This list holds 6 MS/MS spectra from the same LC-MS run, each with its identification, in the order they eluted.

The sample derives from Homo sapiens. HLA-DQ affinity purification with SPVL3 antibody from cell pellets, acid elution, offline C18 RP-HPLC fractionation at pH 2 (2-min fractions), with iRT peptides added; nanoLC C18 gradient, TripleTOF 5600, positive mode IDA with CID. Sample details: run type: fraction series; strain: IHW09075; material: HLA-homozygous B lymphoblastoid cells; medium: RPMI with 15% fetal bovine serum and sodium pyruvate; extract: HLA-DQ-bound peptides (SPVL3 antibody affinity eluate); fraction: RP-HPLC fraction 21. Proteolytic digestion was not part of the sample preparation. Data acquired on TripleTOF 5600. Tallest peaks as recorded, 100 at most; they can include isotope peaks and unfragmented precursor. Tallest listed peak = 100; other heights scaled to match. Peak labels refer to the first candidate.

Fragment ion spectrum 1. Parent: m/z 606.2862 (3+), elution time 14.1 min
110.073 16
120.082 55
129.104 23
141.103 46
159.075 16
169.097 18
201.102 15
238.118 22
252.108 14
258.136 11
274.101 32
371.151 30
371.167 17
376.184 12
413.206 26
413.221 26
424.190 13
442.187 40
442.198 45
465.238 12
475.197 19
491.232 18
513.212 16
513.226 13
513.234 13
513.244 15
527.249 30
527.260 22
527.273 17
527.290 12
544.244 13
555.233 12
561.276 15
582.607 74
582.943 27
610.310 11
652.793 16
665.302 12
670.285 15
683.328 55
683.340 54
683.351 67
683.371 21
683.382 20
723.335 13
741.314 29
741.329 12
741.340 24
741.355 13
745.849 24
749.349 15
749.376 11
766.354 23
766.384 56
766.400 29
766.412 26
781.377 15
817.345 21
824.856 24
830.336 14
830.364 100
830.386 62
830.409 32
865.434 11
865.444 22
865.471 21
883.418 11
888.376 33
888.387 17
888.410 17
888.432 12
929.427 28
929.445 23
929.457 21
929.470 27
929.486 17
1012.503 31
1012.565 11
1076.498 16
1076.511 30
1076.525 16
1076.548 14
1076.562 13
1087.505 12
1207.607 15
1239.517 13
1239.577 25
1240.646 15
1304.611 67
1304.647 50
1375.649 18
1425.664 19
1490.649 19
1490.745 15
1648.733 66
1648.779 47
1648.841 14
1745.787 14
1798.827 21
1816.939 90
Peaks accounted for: 413.221: y3 +HEK | 527.260: y4 +N | 683.351: y6 +GV | 830.386: y7 +M[Oxidation] | 929.445: y8 +V | 465.238: y8++ | 1076.525: y9 +F | 1207.607: y10 +M | 1304.611: y11 +P | 652.793: y11++ | 1375.649: y12 +A | 1490.649: y13 +D | 745.849: y13++ | 781.377: y14++ +A | 1648.733: y15 +S | 824.856: y15++ | 1745.787: y16 +P | 582.607: y16+++ | 169.097: b2 +AP | 442.198: b5 +SAD | 513.234: b6 +A | 610.310: b7 +P | 741.329: b8 +M | 888.387: b9 +F | 129.104: y1-H2O | 258.136: y2-H2O | 766.384: y7-CH4SO | 238.118: b3-H2O | 424.190: b5-H2O | 723.335: b8-H2O | 141.103: a2 | 274.101: internal SAD | 110.073: Imm-H | 120.082: Imm-F | 582.943: y16+++ 13C
Best hit: APSADAPMFVM[Oxidation]GVNHEK - very strong, 99%
Precursor mass error: +4.6 ppm | Intensity explained: 40% | Bond coverage: 13 of 16 | Measured neutral mass: 1815.837 Da

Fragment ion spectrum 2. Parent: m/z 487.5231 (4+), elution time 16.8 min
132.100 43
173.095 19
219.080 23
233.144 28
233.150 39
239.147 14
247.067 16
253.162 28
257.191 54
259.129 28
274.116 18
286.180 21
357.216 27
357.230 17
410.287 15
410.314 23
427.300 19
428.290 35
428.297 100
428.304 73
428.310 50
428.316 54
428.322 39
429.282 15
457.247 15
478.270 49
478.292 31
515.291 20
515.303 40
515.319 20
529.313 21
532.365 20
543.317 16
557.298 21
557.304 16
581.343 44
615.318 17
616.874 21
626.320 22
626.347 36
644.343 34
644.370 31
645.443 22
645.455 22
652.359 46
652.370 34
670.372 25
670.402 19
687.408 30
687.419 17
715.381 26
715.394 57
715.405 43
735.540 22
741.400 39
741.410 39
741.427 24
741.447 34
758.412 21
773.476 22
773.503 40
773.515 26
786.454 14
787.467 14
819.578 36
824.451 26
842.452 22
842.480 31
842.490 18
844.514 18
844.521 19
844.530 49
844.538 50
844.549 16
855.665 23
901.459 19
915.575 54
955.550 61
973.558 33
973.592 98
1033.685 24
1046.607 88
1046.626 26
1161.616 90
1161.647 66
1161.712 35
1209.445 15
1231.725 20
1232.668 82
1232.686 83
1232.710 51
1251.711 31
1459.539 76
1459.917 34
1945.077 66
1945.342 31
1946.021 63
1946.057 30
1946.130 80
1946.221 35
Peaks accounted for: 532.365: y4 | 645.443: y5 +I | 773.503: y6 +Q | 844.538: y7 +A | 915.575: y8 +A | 1046.607: y9 +M | 1161.647: y10 +D | 581.343: y10++ | 1232.686: y11 +A | 652.359: y12++ +A | 357.230: b3 +LRS | 543.317: b4 +W | 644.343: b5 +T | 715.394: b6 +A | 786.454: b7 +A | 901.459: b8 +D | 286.180: y2-NH3 | 515.319: y4-NH3 | 515.303: y9-NH3++ | 253.162: b2-NH3 | 626.347: b5-H2O | 787.467: b7 13C
Best hit: LRSWTAADMAAQITKRK - very strong, 99%
Precursor mass error: +5.8 ppm | Intensity explained: 24% | Bond coverage: 11 of 16 | Measured neutral mass: 1946.063 Da

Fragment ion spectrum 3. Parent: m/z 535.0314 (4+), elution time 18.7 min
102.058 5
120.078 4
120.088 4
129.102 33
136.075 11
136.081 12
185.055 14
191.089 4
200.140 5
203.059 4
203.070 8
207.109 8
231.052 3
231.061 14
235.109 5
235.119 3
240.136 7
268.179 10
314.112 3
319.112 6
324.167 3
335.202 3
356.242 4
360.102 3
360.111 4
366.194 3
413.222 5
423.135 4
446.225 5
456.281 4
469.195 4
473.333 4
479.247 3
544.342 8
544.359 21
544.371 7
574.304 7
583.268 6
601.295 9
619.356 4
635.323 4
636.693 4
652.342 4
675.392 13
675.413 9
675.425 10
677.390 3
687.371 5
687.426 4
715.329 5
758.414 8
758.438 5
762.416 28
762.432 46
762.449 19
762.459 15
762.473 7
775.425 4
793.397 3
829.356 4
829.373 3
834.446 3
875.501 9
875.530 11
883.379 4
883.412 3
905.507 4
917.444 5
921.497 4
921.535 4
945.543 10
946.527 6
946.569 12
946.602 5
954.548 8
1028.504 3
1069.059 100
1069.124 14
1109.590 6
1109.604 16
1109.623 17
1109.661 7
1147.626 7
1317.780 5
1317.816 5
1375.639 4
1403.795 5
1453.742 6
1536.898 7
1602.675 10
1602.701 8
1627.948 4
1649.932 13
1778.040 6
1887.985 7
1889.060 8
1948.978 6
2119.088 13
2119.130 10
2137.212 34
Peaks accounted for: 473.333: y4 | 544.359: y5 +A | 675.392: y6 +M | 762.432: y7 +S | 875.501: y8 +I | 946.569: y9 +A | 1109.623: y10 +Y | 619.356: y11++ +K | 1536.898: y14 +NNA | 1649.932: y15 +L | 1778.040: y16 +K | 231.061: b2 +DD | 360.102: b3 +E | 601.295: b5 +KL | 715.329: b6 +N | 829.373: b7 +N | 1028.504: b9 +AK | 1375.639: b12 +YAI | 1948.978: b17 | 456.281: y4-NH3 | 1889.060: y17-H2O | 945.543: y17-NH3++ | 583.268: b5-H2O | 883.379: b8-NH3 | 203.070: a2 | 1069.059: parent++ | 356.242: internal ARK | 413.222: internal LNNA | 446.225: internal SMAR | 102.058: Imm-E | 136.075: Imm-Y
Best hit: DDEKLNNAKYAISMARKIG - strong, 90%
Precursor mass error: -1.5 ppm | Intensity explained: 42% | Bond coverage: 15 of 18 | Measured neutral mass: 2136.096 Da

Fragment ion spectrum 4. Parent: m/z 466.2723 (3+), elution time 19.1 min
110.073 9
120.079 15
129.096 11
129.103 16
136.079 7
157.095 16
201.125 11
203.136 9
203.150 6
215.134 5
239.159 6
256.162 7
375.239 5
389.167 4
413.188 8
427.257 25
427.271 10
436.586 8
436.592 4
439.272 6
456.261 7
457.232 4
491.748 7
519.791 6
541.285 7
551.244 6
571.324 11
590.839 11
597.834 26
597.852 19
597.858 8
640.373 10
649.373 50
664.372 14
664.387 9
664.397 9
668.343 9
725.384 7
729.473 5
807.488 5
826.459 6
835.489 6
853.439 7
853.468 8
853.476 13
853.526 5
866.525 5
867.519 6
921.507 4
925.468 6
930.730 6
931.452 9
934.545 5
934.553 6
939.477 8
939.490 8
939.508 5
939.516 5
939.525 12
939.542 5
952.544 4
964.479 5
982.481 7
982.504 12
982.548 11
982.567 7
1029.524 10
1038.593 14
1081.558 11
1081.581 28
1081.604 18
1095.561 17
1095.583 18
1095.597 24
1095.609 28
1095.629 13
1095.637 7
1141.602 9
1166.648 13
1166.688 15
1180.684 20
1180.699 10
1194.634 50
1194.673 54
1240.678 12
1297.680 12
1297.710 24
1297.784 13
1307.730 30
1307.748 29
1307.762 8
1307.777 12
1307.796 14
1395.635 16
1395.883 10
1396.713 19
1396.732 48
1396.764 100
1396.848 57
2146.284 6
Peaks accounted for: 203.136: y2 +IA | 729.473: y7 | 866.525: y8 +H | 1141.602: y10 +FQ | 571.324: y10++ | 1240.678: y11 +V | 1297.710: y12 +G | 649.373: y12++ | 157.095: b2 +VG | 256.162: b3 +V | 668.343: b6 +FQH | 725.384: b7 +G | 853.468: b8 +K | 952.544: b9 +V | 1081.581: b10 +E | 541.285: b10++ | 1194.673: b11 +I | 597.834: b11++ | 1307.748: b12 +I | 427.257: y4-H2O | 640.373: y12-H2O++ | 835.489: b8-H2O | 934.545: b9-H2O | 129.103: a2 | 413.188: internal FQH | 110.073: Imm-H | 120.079: Imm-F
Best hit: VGVFQHGKVEIIA - very strong, 99%
Precursor mass error: +5.5 ppm | Intensity explained: 30% | Bond coverage: 11 of 12 | Measured neutral mass: 1395.795 Da

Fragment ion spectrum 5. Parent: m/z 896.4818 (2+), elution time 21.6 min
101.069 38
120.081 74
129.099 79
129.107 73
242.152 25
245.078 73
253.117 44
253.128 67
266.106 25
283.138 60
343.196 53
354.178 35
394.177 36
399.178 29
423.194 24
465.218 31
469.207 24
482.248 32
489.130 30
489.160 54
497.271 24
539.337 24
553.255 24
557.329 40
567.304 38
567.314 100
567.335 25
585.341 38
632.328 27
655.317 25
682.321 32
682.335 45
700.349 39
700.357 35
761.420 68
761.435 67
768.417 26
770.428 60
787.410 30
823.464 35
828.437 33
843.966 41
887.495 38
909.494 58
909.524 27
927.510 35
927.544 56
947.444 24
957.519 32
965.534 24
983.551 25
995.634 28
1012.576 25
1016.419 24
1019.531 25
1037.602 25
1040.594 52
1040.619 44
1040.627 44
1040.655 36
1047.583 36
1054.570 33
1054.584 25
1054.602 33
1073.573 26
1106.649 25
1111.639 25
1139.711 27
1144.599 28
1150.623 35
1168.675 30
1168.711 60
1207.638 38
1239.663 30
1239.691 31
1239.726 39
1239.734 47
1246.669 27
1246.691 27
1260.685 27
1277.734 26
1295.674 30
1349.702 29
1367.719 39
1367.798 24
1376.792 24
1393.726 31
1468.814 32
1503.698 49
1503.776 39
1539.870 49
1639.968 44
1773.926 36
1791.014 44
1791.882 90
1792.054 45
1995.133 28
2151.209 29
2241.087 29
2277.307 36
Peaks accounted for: 253.117: y2 +FS | 553.255: y5 +QTA | 1207.638: y11 | 245.078: b2 +ED | 585.341: b5 +LKV | 700.349: b6 +D | 828.437: b7 +K | 927.510: b8 +V | 1040.594: b9 +I | 1168.675: b10 +Q | 1239.691: b11 +A | 1367.719: b12 +Q | 1468.814: b13 +T | 1539.870: b14 +A | 770.428: b14++ | 843.966: b15++ +F | 823.464: y15-NH3++ | 567.314: b5-H2O | 682.335: b6-H2O | 909.494: b8-H2O | 1150.623: b10-H2O | 1349.702: b12-H2O | 761.420: b14-H2O++ | 557.329: a5 | 887.495: parent-H2O++ | 343.196: internal KVD | 101.069: Imm-Q | 120.081: Imm-F
Best hit: EDLKVDKVIQAQTAFS - very strong, 99%
Precursor mass error: +4.2 ppm | Intensity explained: 33% | Bond coverage: 12 of 15 | Measured neutral mass: 1790.949 Da

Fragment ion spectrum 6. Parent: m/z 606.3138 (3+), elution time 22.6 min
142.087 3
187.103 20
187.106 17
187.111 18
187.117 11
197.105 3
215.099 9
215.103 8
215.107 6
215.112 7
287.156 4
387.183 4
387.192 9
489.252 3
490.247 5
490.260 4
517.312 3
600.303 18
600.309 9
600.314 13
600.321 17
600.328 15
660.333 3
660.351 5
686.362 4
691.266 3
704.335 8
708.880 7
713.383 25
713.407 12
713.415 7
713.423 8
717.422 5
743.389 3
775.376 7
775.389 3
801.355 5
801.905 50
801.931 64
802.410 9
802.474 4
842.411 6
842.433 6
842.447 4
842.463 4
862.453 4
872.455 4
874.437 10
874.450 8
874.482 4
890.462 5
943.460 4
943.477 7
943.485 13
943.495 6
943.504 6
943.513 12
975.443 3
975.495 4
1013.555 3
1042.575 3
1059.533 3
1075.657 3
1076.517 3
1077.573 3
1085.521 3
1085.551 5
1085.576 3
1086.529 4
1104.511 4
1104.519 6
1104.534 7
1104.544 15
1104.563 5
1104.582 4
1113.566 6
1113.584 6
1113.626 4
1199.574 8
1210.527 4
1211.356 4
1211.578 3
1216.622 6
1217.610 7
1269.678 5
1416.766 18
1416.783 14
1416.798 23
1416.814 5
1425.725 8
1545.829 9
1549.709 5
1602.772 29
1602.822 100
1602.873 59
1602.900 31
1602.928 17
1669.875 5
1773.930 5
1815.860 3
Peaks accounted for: 387.183: y4 | 600.309: y6 +GR | 713.383: y7 +L | 842.433: y8 +E | 943.485: y9 +T | 1042.575: y10 +V | 1113.584: y11 +A | 1269.678: y12 +R | 1416.766: y13 +F | 708.880: y13++ | 1545.829: y14 +E | 1602.822: y15 +G | 801.905: y15++ | 215.103: b2 +DV | 704.335: b6 | 775.376: b7 +A | 874.437: b8 +V | 975.495: b9 +T | 1104.534: b10 +E | 1217.610: b11 +L | 1669.875: b16 | 842.447: y16-H2O++ | 1086.529: b10-H2O | 600.303: b11-H2O++ | 187.106: a2 | 490.247: internal GEFR | 802.410: y15++ 13C
Best hit: DVGEFRAVTELGRPAAE - very strong, 99%
Precursor mass error: +4.4 ppm | Intensity explained: 36% | Bond coverage: 12 of 16 | Measured neutral mass: 1815.920 Da